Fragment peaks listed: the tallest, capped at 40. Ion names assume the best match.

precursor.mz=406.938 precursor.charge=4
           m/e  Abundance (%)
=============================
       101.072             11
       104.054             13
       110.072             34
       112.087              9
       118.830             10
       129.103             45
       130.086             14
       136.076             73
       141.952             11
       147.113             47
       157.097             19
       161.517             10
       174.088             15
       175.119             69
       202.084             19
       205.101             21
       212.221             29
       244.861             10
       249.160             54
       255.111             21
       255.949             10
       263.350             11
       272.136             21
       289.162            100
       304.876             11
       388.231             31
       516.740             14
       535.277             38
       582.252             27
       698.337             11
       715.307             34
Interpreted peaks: [(101.07, "immonium Q"), (110.07, "immonium H"), (112.09, "immonium R-17"), (174.09, "a2"), (175.12, "y1"), (202.08, "b2"), (272.14, "y2-17"), (289.16, "y2"), (388.23, "y3"), (715.31, "y6-17")]
Best match: NSDQTIHPNDDVNR (good, 90%)
Modifications: none; Formula: C64H101N23O27; Calculated monoisotopic mass: 1623.7237 Da; Intensity explained: 41%; Organism: Bacillus subtilis; Precursor neutral mass: 1623.723 Da

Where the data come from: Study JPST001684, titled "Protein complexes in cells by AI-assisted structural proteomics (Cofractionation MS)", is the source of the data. organism=Bacillus subtilis subsp. subtilis str. 168. Sample conditions: strain: 168. The peptides come from proteins digested with trypsin. Recorded on Q Exactive.